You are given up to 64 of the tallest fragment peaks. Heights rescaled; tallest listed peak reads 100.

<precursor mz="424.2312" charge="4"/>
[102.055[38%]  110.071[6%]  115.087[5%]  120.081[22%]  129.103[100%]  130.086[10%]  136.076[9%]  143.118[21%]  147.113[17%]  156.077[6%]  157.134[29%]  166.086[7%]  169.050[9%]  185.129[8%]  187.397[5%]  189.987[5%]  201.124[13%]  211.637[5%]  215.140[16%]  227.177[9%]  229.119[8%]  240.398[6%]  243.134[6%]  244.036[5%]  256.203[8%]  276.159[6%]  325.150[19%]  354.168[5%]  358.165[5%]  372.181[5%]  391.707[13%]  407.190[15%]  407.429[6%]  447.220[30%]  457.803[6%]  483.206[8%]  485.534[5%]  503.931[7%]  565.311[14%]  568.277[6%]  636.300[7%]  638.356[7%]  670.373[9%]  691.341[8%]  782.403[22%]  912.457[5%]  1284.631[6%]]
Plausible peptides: {"ALKVEELEGSSKFEK": "confident"}
Mods: none; Elemental formula: C75H124N18O26; Precursor mass error: +1.3 ppm; Explained intensity: 58%; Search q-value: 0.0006; Measured neutral mass: 1692.896 Da; Stretches of unproven order: A1-L2, V4-E6, L7-E8, G9-S10, S11-F13
Annotated peaks:
ion	m/z
immonium E	102.055
immonium F	120.081
y1-H2O+	129.103
y1-NH3+	130.086
y1+	147.113
a2+	157.134
b2+	185.129
y2+	276.159
internal-VEE	358.165
y7++	391.707
y8-H2O++	447.220
y13+++	503.931
y10-H2O++	568.277
y5+	638.356
b6+	670.373
y12++	691.341
y7+	782.403

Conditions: The sample was taken from Marchantia polymorpha. The sample was digested using trypsin. Measured on Q Exactive (HCD).